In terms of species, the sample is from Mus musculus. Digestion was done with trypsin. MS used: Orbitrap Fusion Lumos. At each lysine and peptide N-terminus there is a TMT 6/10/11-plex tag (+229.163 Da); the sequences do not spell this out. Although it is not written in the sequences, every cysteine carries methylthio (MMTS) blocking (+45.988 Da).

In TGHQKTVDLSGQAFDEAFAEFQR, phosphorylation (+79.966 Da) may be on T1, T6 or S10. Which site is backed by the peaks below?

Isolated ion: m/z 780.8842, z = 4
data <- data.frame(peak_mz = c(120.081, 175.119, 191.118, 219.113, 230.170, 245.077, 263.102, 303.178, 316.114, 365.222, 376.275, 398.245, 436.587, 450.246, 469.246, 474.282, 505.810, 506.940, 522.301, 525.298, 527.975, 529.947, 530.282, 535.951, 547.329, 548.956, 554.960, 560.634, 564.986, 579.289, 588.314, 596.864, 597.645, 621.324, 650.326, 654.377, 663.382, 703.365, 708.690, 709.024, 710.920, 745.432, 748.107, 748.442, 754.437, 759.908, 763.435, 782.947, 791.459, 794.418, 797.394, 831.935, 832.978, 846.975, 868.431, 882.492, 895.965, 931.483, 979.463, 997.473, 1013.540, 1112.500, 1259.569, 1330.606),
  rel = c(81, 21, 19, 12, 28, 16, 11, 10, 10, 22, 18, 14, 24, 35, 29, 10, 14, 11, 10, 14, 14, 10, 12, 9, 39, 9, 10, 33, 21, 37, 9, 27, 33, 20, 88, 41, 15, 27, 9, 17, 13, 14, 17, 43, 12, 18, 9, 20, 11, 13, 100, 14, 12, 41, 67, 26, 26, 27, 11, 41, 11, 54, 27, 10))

On the basis of b(8)+++ at 469.246, b(8)++ at 703.365 and b(9)++ at 759.908, the site that fits is T6, not S10. The signal assigned to b(5)++ at 505.810 and b(3)+ at 525.298 is compatible with T6 and not with T1. The modified residue is T6: TGHQKT(ph)VDLSGQAFDEAFAEFQR.

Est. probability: 98%
Identified fragments: {"175.12": "y(1)+", "303.18": "y(2)+", "450.25": "y(3)+", "579.29": "y(4)+", "650.33": "y(5)+", "797.39": "y(6)+", "868.43": "y(7)+", "997.47": "y(8)+", "1112.50": "y(9)+", "1259.57": "y(10)+", "1330.61": "y(11)+", "525.30": "b(3)+", "505.81": "b(5)++", "703.37": "b(8)++", "469.25": "b(8)+++", "759.91": "b(9)++", "506.94": "b(9)+++", "535.95": "b(10)+++", "831.94": "b(11)++", "554.96": "b(11)+++", "895.97": "b(12)++", "597.65": "b(12)+++", "931.48": "b(13)++", "621.32": "b(13)+++", "708.69": "b(15)+++", "979.46": "y(8)-H2O+", "547.33": "b(6)-H3PO4++", "596.86": "b(7)-H3PO4++", "654.38": "b(8)-H3PO4++", "710.92": "b(9)-H3PO4++", "754.44": "b(10)-H3PO4++", "794.42": "b(10)-H2O++", "782.95": "b(11)-H3PO4++", "846.98": "b(12)-H3PO4++", "882.49": "b(13)-H3PO4++", "1013.54": "b(15)-H3PO4++", "191.12": "int(AF-CO)", "219.11": "int(AF)", "245.08": "int(DE)", "263.10": "int(FD)", "316.11": "int(DEA)", "120.08": "immonium F", "230.17": "whole tag", "709.02": "b(15)+++ isotope"}